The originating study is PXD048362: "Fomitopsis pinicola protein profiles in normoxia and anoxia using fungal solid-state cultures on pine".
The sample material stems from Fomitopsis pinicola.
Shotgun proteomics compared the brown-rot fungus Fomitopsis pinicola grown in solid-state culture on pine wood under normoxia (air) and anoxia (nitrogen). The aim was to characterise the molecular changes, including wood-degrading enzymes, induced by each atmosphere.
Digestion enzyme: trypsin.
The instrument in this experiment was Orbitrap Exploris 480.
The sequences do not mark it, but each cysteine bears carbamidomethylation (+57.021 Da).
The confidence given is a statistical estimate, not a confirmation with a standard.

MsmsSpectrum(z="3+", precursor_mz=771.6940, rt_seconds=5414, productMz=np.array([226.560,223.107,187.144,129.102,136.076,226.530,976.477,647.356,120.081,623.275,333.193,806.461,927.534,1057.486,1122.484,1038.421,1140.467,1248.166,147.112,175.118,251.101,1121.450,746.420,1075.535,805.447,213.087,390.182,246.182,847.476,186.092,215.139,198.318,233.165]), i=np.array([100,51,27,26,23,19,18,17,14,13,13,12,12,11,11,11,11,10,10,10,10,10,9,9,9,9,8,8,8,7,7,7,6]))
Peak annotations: 147.11 is y1 +K, 333.19 is y2 +W, 647.36 is y5 +TNV, 746.42 is y6 +V, 976.48 is y8 +DD, 1075.54 is y9 +V, 251.10 is b2 +SY, 1038.42 is b9, 129.10 is y1-H2O, 1121.45 is b10-H2O, 223.11 is a2, 120.08 is Imm-F, 136.08 is Imm-Y
Potential peptides:
1. SYDATSHFETVVDDVTNVWK | 90%
PTMs: none
Formula: C103H149N25O36
Precursor mass error: +0.2 ppm
Matched intensity: 42%
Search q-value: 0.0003
Protein: Rab GDP dissociation inhibitor (FOMPIDRAFT_1022074, S8G0J5)
Residues: 412-431